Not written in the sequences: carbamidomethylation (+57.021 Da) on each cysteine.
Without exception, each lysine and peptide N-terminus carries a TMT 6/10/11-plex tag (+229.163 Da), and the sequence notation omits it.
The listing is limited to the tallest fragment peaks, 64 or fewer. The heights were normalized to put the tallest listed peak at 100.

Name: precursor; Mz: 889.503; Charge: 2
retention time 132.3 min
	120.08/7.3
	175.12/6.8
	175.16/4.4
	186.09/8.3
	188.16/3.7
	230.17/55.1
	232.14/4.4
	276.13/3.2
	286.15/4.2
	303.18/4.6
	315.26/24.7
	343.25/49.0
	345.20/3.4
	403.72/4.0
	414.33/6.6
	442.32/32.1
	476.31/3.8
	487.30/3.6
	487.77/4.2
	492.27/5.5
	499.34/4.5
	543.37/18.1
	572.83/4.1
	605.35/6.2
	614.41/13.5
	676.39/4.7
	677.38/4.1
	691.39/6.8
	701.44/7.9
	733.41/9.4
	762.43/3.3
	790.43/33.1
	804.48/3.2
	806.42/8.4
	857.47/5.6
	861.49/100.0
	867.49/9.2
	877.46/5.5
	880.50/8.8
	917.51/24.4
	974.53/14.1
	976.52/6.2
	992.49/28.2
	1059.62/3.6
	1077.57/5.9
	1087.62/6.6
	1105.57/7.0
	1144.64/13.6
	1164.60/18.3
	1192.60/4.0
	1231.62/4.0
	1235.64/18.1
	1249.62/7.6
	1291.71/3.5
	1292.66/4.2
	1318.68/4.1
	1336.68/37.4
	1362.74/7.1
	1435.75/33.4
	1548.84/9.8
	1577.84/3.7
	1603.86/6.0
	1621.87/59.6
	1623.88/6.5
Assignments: {"y1": 175.12, "y2": 232.14, "y3": 303.18, "y5": 487.30, "y7": 691.39, "y8": 804.48, "y9": 861.49, "y10": 976.52, "y11": 1077.57, "y12": 1164.60, "y13": 1235.64, "y14": 1336.68, "y15": 1435.75, "b1": 343.25, "b2": 442.32, "b3": 543.37, "b4": 614.41, "b5": 701.44, "b7": 917.51, "b8": 974.53, "b9": 1087.62, "b10": 1144.64, "b11": 1291.71, "b12": 1362.74, "y3-NH3": 286.15, "y14-H2O": 1318.68, "a1": 315.26, "a2": 414.33, "a9": 1059.62, "p-H2O²⁺": 880.50, "GFA internal": 276.13, "F immonium": 120.08, "whole tag": 230.17}
Assignment: LVTASTDGIGFAIAGR, 0.99
Modified residues: only the fixed ones
Molecular formula: C76[13C]4H133N20[15N]O24
Matched intensity: 67%
Cleavages seen: 15 of 15
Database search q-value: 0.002
Protein match: Dehydrogenase/reductase SDR family member 4 (LOC101098145, A0ABI7ZW35)
Protein positions: 37-52
Taxon: Felis catus
Termini: one end was not made by the enzyme
Order taken from the database: none

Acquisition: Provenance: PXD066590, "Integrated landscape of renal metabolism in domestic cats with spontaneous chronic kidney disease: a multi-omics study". In terms of species, the sample is from Felis catus. The sample: material: kidney medulla. Enzyme: trypsin. The spectra were recorded on Orbitrap Fusion Lumos.